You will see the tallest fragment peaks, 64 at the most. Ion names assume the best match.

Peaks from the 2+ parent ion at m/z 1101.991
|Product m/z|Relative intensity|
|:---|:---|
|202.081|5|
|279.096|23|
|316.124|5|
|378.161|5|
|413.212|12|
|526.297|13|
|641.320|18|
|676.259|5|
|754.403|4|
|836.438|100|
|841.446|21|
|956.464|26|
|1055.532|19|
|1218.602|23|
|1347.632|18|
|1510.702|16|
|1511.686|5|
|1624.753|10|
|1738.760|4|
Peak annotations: 202.081 [int(SN)], 279.096 [b(2)], 316.124 [int(SNN)], 378.161 [b(3)], 413.212 [y(3)], 526.297 [y(4)], 641.320 [y(5)], 676.259 [b(6)-NH3], 754.403 [y(6)], 841.446 [y(7)], 956.464 [y(8)], 1055.532 [y(9)], 1218.602 [y(10)], 1347.632 [y(11)], 1510.702 [y(12)], 1624.753 [y(13)], 1738.760 [y(14)]
Suggested sequence: YDVSNNYEYVDSIDLHEK
Chance of being right: 99%
Intensity explained: 68%; Bonds covered: 14 of 17; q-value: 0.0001; Protein match: Eukaryotic translation initiation factor 3 subunit I (TIF34, P40217); Organism: Saccharomyces cerevisiae; Residues the ladder does not order: Y1-D2, H16-K18

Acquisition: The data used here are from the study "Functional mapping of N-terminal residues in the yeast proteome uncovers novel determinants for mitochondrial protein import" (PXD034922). Sample: Saccharomyces cerevisiae. The study tests whether N-terminal acetyltransferases NatA, NatB and NatC bind translating ribosomes that make specific sets of proteins, especially mitochondrial precursors for NatC. Protein A-tagged catalytic subunits (Ard1p, Nat3p, Mak3p) were immunoprecipitated by selective translating ribosome affinity purification, with an untagged strain as control. Co-purified proteins were identified by label-free LC-MS/MS in two independent experiments. Sample details: strain: BY4741; material: cells; genotype: ARD1-protein A tagged; treatment: bait Ard1p (NatA); extract: IgG affinity purification of translating ribosomes (sel-TRAP). Cleavage enzyme: trypsin. Instrument and fragmentation method: Q Exactive, HCD.